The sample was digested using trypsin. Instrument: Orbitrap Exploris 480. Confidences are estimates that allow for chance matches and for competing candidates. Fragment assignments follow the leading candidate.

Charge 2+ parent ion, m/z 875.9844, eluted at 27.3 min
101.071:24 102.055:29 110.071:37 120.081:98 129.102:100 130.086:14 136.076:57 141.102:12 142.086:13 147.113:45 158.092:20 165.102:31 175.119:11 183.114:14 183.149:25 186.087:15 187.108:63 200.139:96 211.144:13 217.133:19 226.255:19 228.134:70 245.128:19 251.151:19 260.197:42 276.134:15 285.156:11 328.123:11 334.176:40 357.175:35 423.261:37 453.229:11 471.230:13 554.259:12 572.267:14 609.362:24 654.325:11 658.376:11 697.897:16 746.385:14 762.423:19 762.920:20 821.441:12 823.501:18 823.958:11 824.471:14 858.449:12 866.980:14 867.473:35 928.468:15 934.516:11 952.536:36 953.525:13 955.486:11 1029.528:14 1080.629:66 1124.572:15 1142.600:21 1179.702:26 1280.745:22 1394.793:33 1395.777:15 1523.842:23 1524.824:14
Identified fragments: 147.11 -> y1 | 260.20 -> y2 | 423.26 -> y3 | 609.36 -> y4 | 823.50 -> y6 | 952.54 -> y7 | 1080.63 -> y8 | 1179.70 -> y9 | 1280.75 -> y10 | 1394.79 -> y11 | 697.90 -> y11^2+ | 1523.84 -> y12 | 762.42 -> y12^2+ | 228.13 -> b2 | 357.18 -> b3 | 572.27 -> b5 | 928.47 -> b8 | 1029.53 -> b9 | 1142.60 -> b10 | 746.39 -> b12^2+ | 129.10 -> y1-H2O | 130.09 -> y1-NH3 | 934.52 -> y7-H2O | 554.26 -> b5-H2O | 200.14 -> a2 | 866.98 -> prec-H2O^2+ | 867.47 -> prec-NH3^2+ | 102.06 -> immonium E | 136.08 -> immonium Y | 762.92 -> y12^2+ M+1
Top hit: NLENTVKETIK[Carboxymethyl]YLK - 75%
Observed mass: 1749.954 Da